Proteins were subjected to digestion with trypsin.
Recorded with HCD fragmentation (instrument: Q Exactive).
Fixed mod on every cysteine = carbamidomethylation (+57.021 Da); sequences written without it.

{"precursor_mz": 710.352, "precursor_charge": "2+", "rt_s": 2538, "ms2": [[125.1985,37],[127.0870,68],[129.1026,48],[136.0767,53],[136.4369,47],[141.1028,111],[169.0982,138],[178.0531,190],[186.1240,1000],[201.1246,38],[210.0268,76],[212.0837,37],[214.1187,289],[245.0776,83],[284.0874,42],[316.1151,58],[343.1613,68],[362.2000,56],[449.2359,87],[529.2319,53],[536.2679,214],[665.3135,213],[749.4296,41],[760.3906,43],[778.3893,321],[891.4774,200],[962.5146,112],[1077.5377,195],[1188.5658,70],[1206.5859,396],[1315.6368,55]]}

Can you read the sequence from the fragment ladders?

At charge 2+, a precursor m/z of 710.352 gives a neutral mass of 1418.689 Da.

For the y series, read from the C-terminus and start from water plus a proton (19.018):
y ion 362.2000: +343.1822 = an unassigned stretch
y ion 449.2359: +87.0359 = S
y ion 536.2679: +87.0320 = S
y ion 665.3135: +129.0456 = E
y ion 778.3893: +113.0758 = L/I
y ion 891.4774: +113.0881 = L/I
y ion 962.5146: +71.0372 = A
y ion 1077.5377: +115.0231 = D
y ion 1206.5859: +129.0482 = E
Step from the last y ion to MH+: 213.11 = a gap (could be G + R, or N + V, in either order)

b ions in order from the N-terminus, measured from a proton (1.007):
b2 214.1187: +213.1114 = a gap (could be G + R, or N + V, in either order)
b3 343.1613: +129.0426 = E

These steps get as far as [213.1114 Da]EDALLESS[343.1822 Da], leaving the gaps open. Leu and Ile weigh the same, so both are written L.

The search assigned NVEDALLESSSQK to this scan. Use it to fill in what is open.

NV weighs 213.111, for the gap of 213.1114.
SQK weighs 343.186, for the gap of 343.1822.
Its calculated mass is 1418.689 Da, and the precursor gives 1418.689.

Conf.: 99%
Fragment matches: {"y3": 362.2000, "y4": 449.2359, "y5": 536.2679, "y6": 665.3135, "y7": 778.3893, "y8": 891.4774, "y9": 962.5146, "y10": 1077.5377, "y11": 1206.5859, "b2": 214.1187, "b3": 343.1613, "y1-H2O": 129.1026, "y7-H2O": 760.3906, "y11-H2O": 1188.5658, "a2": 186.1240, "ED internal": 245.0776, "EDA internal": 316.1151}